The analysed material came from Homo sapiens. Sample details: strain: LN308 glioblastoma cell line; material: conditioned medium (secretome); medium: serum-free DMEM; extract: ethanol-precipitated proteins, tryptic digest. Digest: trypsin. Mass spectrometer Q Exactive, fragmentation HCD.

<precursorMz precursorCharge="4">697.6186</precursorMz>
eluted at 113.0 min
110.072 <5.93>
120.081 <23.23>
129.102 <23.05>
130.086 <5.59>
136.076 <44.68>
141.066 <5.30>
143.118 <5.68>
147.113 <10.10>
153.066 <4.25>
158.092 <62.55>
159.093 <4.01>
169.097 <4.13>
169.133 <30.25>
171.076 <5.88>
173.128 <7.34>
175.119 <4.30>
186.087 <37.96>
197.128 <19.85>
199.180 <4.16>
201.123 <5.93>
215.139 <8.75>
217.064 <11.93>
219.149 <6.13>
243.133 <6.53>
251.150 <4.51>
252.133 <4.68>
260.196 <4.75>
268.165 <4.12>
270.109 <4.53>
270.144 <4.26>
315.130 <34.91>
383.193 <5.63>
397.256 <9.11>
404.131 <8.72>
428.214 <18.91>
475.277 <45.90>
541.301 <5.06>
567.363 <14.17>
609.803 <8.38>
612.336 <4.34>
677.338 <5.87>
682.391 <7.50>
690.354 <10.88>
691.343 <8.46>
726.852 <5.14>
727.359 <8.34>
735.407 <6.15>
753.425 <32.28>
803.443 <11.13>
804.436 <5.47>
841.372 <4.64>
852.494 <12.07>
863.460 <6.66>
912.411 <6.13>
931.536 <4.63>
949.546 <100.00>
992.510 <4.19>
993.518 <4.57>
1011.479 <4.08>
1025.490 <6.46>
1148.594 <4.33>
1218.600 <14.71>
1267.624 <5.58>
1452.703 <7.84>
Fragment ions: immonium H 110.072; immonium F 120.081; y1-18 129.102; y1-17 130.086; immonium Y 136.076; y1 147.113; a2 158.092; VP-28 internal 169.133; TV-28 internal 173.128; b2 186.087; VP internal 197.128; TV internal 201.123; EI-28 internal 215.139; EI internal 243.133; LH internal 251.150; y2 260.196; PVA internal 268.165; b3 315.130; PVAD internal 383.193; y3 397.256; b4 428.214; y9(2+) 475.277; b5 541.301; y5 567.363; b11(2+) 609.803; b6 612.336; y6 682.391; b13(2+) 726.852; b7 727.359; y7 753.425; y8 852.494; y9-18 931.536; y9 949.546; b11 1218.600; b13 1452.703
Leading candidate: [+57.0215]-GAEILADTFKDYAVSTVPVADGLHLK
Confidence: 70%
Precursor neutral mass: 2786.445 Da